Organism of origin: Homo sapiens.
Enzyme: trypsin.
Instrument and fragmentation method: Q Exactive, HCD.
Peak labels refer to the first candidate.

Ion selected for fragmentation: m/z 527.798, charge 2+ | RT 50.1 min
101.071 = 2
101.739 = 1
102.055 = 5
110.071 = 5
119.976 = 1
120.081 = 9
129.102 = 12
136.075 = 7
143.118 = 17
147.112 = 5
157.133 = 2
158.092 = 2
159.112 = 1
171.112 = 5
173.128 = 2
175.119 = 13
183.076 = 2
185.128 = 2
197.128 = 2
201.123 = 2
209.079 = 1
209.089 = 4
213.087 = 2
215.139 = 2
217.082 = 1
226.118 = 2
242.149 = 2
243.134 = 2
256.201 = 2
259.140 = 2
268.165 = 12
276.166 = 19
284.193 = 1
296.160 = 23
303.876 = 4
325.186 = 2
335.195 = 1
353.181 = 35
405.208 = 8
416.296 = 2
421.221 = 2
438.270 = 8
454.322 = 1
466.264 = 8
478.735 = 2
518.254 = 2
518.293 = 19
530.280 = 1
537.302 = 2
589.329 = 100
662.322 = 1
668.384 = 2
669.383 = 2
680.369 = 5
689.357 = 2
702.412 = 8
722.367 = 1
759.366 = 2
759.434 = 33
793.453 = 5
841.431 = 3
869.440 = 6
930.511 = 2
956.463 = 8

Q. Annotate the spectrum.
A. 101.071 imm(Q) | 102.055 imm(E) | 143.118 internal IG-CO | 157.133 internal AI-CO | 158.092 y_1-NH3 | 171.112 internal IG | 175.119 y_1 | 183.076 b_2 | 185.128 internal AI | 215.139 internal LE-CO | 242.149 internal AIG | 243.134 internal LE | 259.140 y_2-NH3 | 268.165 a_3 | 276.166 y_2 | 296.160 b_3 | 325.186 a_4 | 353.181 b_4 | 405.208 y_3 | 438.270 a_5 | 466.264 b_5 | 518.293 y_4 | 537.302 b_6 | 589.329 y_5 | 702.412 y_6 | 759.434 y_7

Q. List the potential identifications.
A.
  [Gln->pyro-Glu]-QAIGIALETR [confident]

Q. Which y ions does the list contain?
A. y1, y2, y3, y4, y5, y6 and y7.

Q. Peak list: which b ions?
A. b2, b3, b4, b5 and b6.

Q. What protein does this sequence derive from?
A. 26S proteasome non-ATPase regulatory subunit 1 (PSMD1, Q99460), residues 149 to 158.